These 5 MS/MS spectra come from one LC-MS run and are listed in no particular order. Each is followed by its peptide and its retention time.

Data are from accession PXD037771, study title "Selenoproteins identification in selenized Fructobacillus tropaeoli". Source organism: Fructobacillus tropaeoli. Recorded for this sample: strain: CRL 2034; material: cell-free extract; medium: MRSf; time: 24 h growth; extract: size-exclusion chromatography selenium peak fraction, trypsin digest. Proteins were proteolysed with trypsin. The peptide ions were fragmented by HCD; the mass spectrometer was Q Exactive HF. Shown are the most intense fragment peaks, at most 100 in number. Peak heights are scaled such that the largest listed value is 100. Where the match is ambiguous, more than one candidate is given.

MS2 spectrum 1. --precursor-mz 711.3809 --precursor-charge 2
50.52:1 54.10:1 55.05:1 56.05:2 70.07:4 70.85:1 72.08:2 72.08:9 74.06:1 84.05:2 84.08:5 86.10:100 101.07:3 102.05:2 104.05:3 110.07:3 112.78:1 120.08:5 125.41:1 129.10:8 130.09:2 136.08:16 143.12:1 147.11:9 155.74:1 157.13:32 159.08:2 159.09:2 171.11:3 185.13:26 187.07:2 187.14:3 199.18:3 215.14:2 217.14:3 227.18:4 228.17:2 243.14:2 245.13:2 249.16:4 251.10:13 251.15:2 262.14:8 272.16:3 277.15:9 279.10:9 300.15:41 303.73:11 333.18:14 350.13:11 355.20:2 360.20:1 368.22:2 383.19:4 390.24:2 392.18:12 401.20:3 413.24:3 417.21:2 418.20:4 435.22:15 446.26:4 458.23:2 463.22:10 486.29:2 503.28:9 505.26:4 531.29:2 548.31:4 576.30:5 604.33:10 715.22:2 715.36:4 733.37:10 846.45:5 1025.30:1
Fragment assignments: 147.11: y1 | 262.14: y2 | 333.18: y3 | 446.26: y4 | 503.28: y5 | 604.33: y6 | 733.37: y7 | 846.45: y8 | 185.13: b2 | 300.15: b3 | 463.22: b4 | 576.30: b5 | 129.10: y1-H2O | 130.09: y1-NH3 | 715.36: y7-H2O | 157.13: a2 | 272.16: a3 | 435.22: a4 | 548.31: a5 | 143.12: internal-GI-CO | 159.08: internal-TG | 171.11: internal-GI | 187.07: internal-AD | 199.18: internal-LI-CO | 215.14: internal-IE-CO | 227.18: internal-LI | 243.14: internal-IE | 249.16: internal-YL-CO | 251.10: internal-DY-CO | 277.15: internal-YL | 279.10: internal-DY | 350.13: internal-ADY | 390.24: internal-YLI | 392.18: internal-DYL | 401.20: internal-IETG | 505.26: internal-DYLI | 74.06: Imm-T | 84.05: Imm-E-H2O | 84.08: Imm-K-NH3 | 86.10: Imm-L/I | 102.05: Imm-E | 136.08: Imm-Y
Plausible peptides:
1. LADYLIETGIADK, probability 99%
RT: 53.7 min

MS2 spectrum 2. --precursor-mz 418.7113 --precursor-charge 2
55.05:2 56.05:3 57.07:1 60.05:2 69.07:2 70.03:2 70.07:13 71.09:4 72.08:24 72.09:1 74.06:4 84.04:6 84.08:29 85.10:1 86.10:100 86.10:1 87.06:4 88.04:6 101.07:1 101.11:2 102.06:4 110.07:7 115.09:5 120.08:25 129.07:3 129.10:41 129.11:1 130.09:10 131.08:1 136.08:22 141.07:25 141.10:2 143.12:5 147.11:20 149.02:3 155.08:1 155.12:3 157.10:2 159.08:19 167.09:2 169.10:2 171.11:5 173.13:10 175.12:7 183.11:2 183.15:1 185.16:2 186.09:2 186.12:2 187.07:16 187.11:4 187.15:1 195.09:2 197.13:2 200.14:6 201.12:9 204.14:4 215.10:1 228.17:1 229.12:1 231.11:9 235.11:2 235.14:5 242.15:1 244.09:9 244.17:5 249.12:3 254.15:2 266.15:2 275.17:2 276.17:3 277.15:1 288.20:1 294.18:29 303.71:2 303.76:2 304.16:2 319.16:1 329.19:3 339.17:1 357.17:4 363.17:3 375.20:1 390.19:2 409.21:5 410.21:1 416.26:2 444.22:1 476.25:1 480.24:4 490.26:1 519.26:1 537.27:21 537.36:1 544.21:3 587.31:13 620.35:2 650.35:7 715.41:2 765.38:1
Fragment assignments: 147.11: y1 | 294.18: y2 | 409.21: y3 | 480.24: y4 | 537.27: y5 | 650.35: y6 | 765.38: y7 | 187.07: b2 | 357.17: b4 | 129.10: y1-H2O | 130.09: y1-NH3 | 276.17: y2-H2O | 277.15: y2-NH3 | 519.26: y5-H2O | 339.17: b4-H2O | 410.21: b5-H2O | 159.08: a2 | 101.07: internal-GA-CO | 129.07: internal-GA | 143.12: internal-LG-CO | 171.11: internal-LG | 201.12: internal-DL-CO | 229.12: internal-DL | 242.15: internal-LGA | 244.09: internal-GAD | 84.08: Imm-K-NH3 | 86.10: Imm-L/I | 88.04: Imm-D | 101.11: Imm-K | 120.08: Imm-F
Plausible peptides:
1. ADLGADFK, probability 99%
RT: 35.9 min

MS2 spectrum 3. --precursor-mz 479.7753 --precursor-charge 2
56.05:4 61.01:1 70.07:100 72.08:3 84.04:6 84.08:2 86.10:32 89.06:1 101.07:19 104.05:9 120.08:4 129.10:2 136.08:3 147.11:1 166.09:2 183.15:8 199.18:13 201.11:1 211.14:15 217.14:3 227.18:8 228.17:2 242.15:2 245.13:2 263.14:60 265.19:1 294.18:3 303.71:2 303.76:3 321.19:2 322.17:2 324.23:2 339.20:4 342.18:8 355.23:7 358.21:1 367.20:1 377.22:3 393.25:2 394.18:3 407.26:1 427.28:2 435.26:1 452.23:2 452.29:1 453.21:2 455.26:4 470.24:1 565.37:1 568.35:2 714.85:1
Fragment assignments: 166.09: y1 | 263.14: y2 | 394.18: y3 | 227.18: b2 | 355.23: b3 | 452.29: b4 | 565.37: b5 | 435.26: b4-NH3 | 199.18: a2 | 183.15: internal-PI-CO | 211.14: internal-PI | 217.14: internal-IM-CO | 242.15: internal-LQ | 245.13: internal-IM | 339.20: internal-LQP | 342.18: internal-PIM | 470.24: internal-QPIM | 70.07: Imm-P | 84.04: Imm-Q-NH3 | 86.10: Imm-L/I | 101.07: Imm-Q | 104.05: Imm-M | 120.08: Imm-F
Plausible peptides:
1. LLQPIMPF, probability 98%
RT: 76.4 min

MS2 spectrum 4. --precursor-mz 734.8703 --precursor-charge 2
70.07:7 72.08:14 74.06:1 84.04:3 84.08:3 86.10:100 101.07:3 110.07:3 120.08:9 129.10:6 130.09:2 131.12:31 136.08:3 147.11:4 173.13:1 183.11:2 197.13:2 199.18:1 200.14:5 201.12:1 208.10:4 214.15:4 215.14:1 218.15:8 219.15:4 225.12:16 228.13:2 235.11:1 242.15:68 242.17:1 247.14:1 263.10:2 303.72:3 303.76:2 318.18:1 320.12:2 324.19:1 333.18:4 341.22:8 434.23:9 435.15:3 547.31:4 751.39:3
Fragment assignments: 147.11: y1 | 218.15: y2 | 333.18: y3 | 434.23: y4 | 547.31: y5 | 751.39: y7 | 242.15: b2 | 341.22: b3 | 129.10: y1-H2O | 130.09: y1-NH3 | 200.14: y2-H2O | 201.12: y2-NH3 | 225.12: b2-NH3 | 324.19: b3-NH3 | 214.15: a2 | 197.13: internal-LT-H2O | 215.14: internal-LT | 219.15: internal-VF-CO | 228.13: internal-QV | 235.11: internal-FD-CO | 247.14: internal-VF | 263.10: internal-FD | 318.18: internal-GFL | 320.12: internal-DGF | 435.15: internal-FDDG | 72.08: Imm-V | 74.06: Imm-T | 84.04: Imm-Q-NH3 | 84.08: Imm-K-NH3 | 86.10: Imm-L/I | 101.07: Imm-Q | 120.08: Imm-F
Plausible peptides:
1. LQVFDDGFLTDAK, probability 99%
RT: 58.8 min

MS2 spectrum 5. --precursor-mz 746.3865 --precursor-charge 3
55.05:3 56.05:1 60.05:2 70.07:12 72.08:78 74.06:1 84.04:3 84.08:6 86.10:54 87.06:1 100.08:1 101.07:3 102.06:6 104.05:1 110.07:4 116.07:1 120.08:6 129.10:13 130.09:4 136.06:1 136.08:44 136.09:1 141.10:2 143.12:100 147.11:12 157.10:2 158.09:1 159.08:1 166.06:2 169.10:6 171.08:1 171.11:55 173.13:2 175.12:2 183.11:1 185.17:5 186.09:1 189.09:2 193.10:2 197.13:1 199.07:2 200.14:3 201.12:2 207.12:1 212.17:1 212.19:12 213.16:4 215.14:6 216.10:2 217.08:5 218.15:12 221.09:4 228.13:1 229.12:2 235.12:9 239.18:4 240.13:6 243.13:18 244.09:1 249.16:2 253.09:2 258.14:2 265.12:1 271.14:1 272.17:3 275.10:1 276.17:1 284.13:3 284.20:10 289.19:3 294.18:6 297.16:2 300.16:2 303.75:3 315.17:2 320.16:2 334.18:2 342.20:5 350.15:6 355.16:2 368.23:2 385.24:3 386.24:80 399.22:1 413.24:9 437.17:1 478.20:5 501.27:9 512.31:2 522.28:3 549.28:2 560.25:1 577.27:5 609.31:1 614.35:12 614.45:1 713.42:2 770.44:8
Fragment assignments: 147.11: y1 | 74.06: y1++ | 218.15: y2 | 289.19: y3 | 386.24: y4 | 501.27: y5 | 614.35: y6 | 713.42: y7 | 770.44: y8 | 171.11: b2 | 284.20: b3 | 413.24: b4 | 512.31: b5 | 129.10: y1-H2O | 130.09: y1-NH3 | 200.14: y2-H2O | 201.12: y2-NH3 | 368.23: y4-H2O | 143.12: a2 | 385.24: a4 | 141.10: internal-PA-CO | 157.10: internal-GV | 169.10: internal-PA | 185.17: internal-VL-CO | 189.09: internal-SE-CO | 193.10: internal-YG-CO | 197.13: internal-VP | 199.07: internal-SE-H2O | 207.12: internal-PH-CO | 213.16: internal-VL | 215.14: internal-LE-CO | 216.10: internal-DQ-CO | 217.08: internal-SE | 221.09: internal-YG | 228.13: internal-QV | 229.12: internal-EV | 235.12: internal-PH | 240.13: internal-PAA | 243.13: internal-LE | 244.09: internal-DQ | 253.09: internal-HD | 284.13: internal-DPA | 297.16: internal-QVS-H2O | 315.17: internal-QVS | 320.16: internal-YGV | 342.20: internal-VLE | 350.15: internal-PHD | 355.16: internal-DPAA | 437.17: internal-SEYG | 478.20: internal-PHDQ | 577.27: internal-PHDQV | 60.05: Imm-S | 70.07: Imm-P | 72.08: Imm-V | 84.04: Imm-E-H2O | 84.08: Imm-K-NH3 | 86.10: Imm-L/I | 101.07: Imm-Q | 102.06: Imm-E | 110.07: Imm-H | 136.08: Imm-Y
Plausible peptides:
1. AVLEVPHDQVSEYGVIDPAAK, probability 99%
RT: 50.0 min